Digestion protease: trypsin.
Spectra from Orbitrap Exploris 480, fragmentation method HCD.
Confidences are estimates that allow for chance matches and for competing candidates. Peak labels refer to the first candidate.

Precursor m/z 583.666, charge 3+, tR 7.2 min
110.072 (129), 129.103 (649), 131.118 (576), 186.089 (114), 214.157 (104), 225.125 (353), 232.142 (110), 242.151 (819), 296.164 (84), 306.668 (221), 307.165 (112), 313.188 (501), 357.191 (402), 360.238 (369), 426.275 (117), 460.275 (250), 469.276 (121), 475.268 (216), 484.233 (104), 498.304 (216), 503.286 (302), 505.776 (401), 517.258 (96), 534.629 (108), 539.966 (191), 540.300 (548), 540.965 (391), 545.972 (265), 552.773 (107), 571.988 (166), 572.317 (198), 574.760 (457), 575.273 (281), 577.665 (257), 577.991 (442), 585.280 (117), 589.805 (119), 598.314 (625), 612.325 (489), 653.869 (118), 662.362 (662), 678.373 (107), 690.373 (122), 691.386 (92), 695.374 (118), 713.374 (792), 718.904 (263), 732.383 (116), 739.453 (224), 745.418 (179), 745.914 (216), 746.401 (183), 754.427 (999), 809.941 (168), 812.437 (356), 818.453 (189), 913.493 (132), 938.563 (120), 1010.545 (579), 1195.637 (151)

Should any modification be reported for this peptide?
None to report.

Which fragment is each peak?
110.072 -> H immonium, 129.103 -> y_1-18, 186.089 -> int(GQ), 214.157 -> a_2, 225.125 -> b_2-17, 242.151 -> b_2, 296.164 -> b_3-17, 306.668 -> y_5^2+, 313.188 -> b_3, 357.191 -> y_6^2+, 360.238 -> y_3, 426.275 -> b_4, 460.275 -> b_9-18^2+, 469.276 -> b_9^2+, 475.268 -> y_4, 503.286 -> y_14^3+, 505.776 -> y_9^2+, 545.972 -> y_15^3+, 577.665 -> parent-18^3+, 577.991 -> parent-17^3+, 589.805 -> y_11-17^2+, 598.314 -> y_11^2+, 612.325 -> y_5, 662.362 -> y_12^2+, 695.374 -> b_13^2+, 713.374 -> y_6, 718.904 -> y_13^2+, 739.453 -> b_7, 745.418 -> y_14-18^2+, 745.914 -> y_14-17^2+, 754.427 -> y_14^2+, 809.941 -> y_15-17^2+, 812.437 -> y_7, 818.453 -> y_15^2+, 913.493 -> y_8, 1010.545 -> y_9, 1195.637 -> y_11

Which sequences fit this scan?
LQALKGQPTVTHDGRK
Probability correct: 99%